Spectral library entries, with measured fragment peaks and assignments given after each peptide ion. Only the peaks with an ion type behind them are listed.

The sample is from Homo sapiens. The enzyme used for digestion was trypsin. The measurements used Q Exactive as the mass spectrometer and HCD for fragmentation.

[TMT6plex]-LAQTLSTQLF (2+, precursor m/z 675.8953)
m=643.398;h=1.000 (b4+),
m=542.350;h=0.565 (b3+),
m=756.482;h=0.439 (b5+),
m=625.387;h=0.354 (b4-H2O+),
m=843.514;h=0.247 (b6+),
m=414.291;h=0.244 (b2+),
m=230.170;h=0.195 (cleaved tag),
m=825.504;h=0.193 (b6-H2O+),
m=343.254;h=0.188 (b1+),
m=926.550;h=0.143 (b7-H2O+),
m=230.113;h=0.139 (internal-QT),
m=615.402;h=0.111 (a4+),
m=166.086;h=0.110 (y1+),
m=728.488;h=0.096 (a5+),
m=120.081;h=0.090 (immonium F),
m=171.076;h=0.085 (internal-ST-H2O),
m=189.087;h=0.083 (internal-ST),
m=738.470;h=0.081 (b5-H2O+),
m=315.260;h=0.078 (a1+),
m=1072.622;h=0.077 (b8+),
m=944.560;h=0.062 (b7+),
m=514.355;h=0.057 (a3+),
m=279.170;h=0.055 (y2+)
How sure: firm